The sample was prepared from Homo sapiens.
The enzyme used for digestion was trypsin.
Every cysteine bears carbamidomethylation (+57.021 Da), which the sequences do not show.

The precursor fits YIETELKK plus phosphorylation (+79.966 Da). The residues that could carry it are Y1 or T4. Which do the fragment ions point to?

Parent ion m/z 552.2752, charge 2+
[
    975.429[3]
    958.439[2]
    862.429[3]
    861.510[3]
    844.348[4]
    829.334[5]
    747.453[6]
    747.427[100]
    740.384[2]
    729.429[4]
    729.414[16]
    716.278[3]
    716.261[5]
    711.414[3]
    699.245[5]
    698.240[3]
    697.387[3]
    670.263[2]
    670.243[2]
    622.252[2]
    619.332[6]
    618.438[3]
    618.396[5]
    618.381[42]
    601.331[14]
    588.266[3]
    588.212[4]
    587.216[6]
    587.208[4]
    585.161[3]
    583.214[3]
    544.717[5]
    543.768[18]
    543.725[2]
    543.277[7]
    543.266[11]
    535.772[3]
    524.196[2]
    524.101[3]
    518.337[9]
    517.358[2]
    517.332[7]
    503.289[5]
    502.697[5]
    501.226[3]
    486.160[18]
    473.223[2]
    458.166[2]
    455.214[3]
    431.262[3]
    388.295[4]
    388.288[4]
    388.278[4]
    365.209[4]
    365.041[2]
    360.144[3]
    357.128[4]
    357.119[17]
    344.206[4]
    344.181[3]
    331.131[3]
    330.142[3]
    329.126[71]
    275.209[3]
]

The modification resides on Y1; written in full, Y(+79.97)IETELKK. With the modification on Y1 there is a fit to b3 at 486.160, y5 at 618.381 and y6 at 747.427; with it on T4 there is not.

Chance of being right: 0.99
Peak assignments: 275.209 (y2); 329.126 (a2); 344.181 (int. IET); 357.119 (b2); 365.209 (y6-H2O^2); 388.288 (y3); 458.166 (a3); 473.223 (int. IETE); 486.160 (b3); 503.289 (precursor-H3PO4^2); 517.332 (y4); 543.266 (precursor-H2O^2); 543.768 (precursor-NH3^2); 587.208 (b4); 618.381 (y5); 698.240 (b5-H2O); 716.261 (b5); 729.414 (y6-H2O); 747.427 (y6); 829.334 (b6)